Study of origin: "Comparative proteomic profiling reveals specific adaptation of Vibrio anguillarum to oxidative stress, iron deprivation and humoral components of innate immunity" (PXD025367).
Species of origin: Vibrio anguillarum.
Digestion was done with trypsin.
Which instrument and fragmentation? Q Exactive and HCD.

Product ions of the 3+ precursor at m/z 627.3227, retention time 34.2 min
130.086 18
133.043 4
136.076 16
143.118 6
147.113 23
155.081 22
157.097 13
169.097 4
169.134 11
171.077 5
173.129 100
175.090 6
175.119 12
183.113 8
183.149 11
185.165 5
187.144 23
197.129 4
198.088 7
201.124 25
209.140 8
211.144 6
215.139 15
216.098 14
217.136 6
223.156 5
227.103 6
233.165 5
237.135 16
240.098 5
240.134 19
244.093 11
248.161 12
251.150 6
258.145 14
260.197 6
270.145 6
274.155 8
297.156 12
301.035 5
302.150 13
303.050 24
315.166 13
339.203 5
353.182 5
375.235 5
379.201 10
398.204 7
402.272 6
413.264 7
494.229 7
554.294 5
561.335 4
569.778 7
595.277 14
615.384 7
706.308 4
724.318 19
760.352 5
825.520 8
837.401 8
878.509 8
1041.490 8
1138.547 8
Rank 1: GVTVNTVAPGFIETDMTK
Conf.: secure, 99%
Modified residues: none | Chemical formula: C82H134N20O28S | Precursor mass error: +3.5 ppm | Intensity explained: 32% | Protein match: 3-oxoacyl-[acyl-carrier-protein] reductase (fabG, A0AAW4ASE2) | Position in protein: 174-191 | Organism: Vibrio anguillarum | Measured neutral mass: 1878.946 Da | Order not fixed by the main ion series: G1-V2, V4-A8, G10-F11
Assignments: {"147.113": "y_1+ +K", "248.161": "y_2+ +T", "379.201": "y_3+ +M", "494.229": "y_4+ +D", "595.277": "y_5+ +T", "724.318": "y_6+ +E", "837.401": "y_7+ +I", "1041.490": "y_9+ +GF", "1138.547": "y_10+ +P", "569.778": "y_10++", "157.097": "b_2+ +GV", "258.145": "b_3+ +T", "130.086": "y_1-NH3+", "706.308": "y_6-H2O+", "240.134": "b_3-H2O+", "339.203": "b_4-H2O+", "554.294": "b_6-H2O+", "297.156": "TVN-H2O internal", "302.150": "PGF internal", "315.166": "TVN internal"}